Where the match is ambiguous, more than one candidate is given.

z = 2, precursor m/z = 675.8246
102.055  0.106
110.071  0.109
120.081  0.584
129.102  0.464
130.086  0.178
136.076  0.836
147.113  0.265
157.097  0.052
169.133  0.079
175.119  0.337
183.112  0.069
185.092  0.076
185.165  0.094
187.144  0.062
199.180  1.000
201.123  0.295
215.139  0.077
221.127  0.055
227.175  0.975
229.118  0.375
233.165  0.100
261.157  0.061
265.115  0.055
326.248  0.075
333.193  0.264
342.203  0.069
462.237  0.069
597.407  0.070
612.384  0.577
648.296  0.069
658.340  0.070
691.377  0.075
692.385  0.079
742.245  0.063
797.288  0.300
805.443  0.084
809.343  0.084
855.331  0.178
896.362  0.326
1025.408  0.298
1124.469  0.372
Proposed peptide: LLVEVC[Methylthio]GEEWK [99%]
Mods: methylthio (MMTS) blocking on C6 | Elemental formula: C60H95N13O18S2 | Bonds covered: 8 of 10 | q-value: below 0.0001 | Species: Saccharomyces cerevisiae
Fragment assignments: 102.06 [imm. E] | 129.10 [y1-H2O] | 130.09 [y1-NH3] | 147.11 [y1] | 199.18 [a2] | 201.12 [internal-VE-CO] | 227.18 [b2] | 229.12 [internal-VE] | 326.25 [b3] | 333.19 [y2] | 342.20 [internal-LVE] | 462.24 [y3] | 648.30 [y5] | 797.29 [y6] | 896.36 [y7] | 1025.41 [y8] | 1124.47 [y9]

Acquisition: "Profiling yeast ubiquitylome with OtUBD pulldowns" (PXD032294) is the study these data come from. organism=Saccharomyces cerevisiae. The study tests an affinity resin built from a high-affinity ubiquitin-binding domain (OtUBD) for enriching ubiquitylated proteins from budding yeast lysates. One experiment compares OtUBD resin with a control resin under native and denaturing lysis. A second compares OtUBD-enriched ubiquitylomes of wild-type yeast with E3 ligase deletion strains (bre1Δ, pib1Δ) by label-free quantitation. Proteolysis was carried out with trypsin. Instrument used: Q Exactive.